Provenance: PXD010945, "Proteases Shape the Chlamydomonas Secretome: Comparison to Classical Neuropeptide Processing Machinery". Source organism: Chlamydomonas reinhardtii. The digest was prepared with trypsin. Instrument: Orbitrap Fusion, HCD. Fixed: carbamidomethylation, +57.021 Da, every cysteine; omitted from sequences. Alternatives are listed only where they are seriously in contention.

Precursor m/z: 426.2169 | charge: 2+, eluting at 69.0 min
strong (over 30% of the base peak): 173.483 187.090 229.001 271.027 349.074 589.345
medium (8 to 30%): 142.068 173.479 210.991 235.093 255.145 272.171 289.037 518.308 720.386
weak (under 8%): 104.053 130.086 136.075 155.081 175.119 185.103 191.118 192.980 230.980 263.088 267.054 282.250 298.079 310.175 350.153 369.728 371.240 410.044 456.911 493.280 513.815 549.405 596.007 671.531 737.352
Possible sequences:
1) MMAFVPR, 0.99
Mods: none
Monoisotopic mass: 850.4194 Da
Intensity explained: 32%
Bond coverage: 6 of 6
Organism: Chlamydomonas reinhardtii
Peaks accounted for: 589.345 (y5), 235.093 (a2), 720.386 (y6), 255.145 (y2-NH3), 518.308 (y4), 272.171 (y2), 371.240 (y3), 263.088 (b2), 175.119 (y1), 104.053 (imm(M)), 350.153 (int MAF)